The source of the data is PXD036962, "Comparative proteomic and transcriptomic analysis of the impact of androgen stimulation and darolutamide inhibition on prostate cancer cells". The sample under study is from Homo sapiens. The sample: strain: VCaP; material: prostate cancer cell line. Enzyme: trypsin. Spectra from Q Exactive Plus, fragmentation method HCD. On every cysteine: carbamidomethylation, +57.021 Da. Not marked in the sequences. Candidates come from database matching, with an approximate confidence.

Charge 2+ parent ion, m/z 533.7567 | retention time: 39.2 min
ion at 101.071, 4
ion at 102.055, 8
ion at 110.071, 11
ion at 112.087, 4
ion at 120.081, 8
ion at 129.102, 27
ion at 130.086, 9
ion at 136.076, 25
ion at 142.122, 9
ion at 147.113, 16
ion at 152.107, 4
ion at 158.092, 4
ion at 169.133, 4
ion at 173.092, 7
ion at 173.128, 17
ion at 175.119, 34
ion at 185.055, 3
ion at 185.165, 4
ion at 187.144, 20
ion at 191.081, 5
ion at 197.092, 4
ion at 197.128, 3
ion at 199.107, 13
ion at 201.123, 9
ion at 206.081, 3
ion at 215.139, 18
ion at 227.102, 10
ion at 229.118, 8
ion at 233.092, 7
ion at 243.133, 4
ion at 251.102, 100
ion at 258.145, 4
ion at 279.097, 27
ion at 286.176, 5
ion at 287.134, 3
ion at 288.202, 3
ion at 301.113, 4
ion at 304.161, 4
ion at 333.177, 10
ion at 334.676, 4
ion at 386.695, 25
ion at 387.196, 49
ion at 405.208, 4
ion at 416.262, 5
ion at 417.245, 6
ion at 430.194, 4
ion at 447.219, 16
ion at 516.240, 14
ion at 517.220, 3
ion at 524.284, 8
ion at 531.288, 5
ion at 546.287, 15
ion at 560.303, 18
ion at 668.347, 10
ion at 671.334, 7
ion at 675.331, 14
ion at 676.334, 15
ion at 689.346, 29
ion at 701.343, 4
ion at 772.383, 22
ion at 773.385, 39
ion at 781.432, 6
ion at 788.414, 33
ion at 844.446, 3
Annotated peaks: [(102.055, "immonium E"), (129.102, "y1-H2O"), (130.086, "y1-NH3"), (136.076, "immonium Y"), (147.113, "y1"), (251.102, "a2"), (258.145, "y2-H2O"), (279.097, "b2"), (301.113, "internal-NGE"), (333.177, "y3"), (430.194, "y4-NH3"), (447.219, "y4"), (560.303, "y5"), (671.334, "y6-H2O"), (689.346, "y6"), (788.414, "y7")]
Candidates:
* DYVEINGEK, probability 99%
Molecular formula: C46H71N11O18
Calculated mass: 1065.4979 Da
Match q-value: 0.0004
Observed mass: 1065.499 Da
Likely co-fragmented peptide: TALIHDGLAR, charge 2, m/z 533.80; its peaks: b2 173.092, y1 175.119, b3 286.176, y4 416.262, y5 531.288, y6 668.347, y7 781.432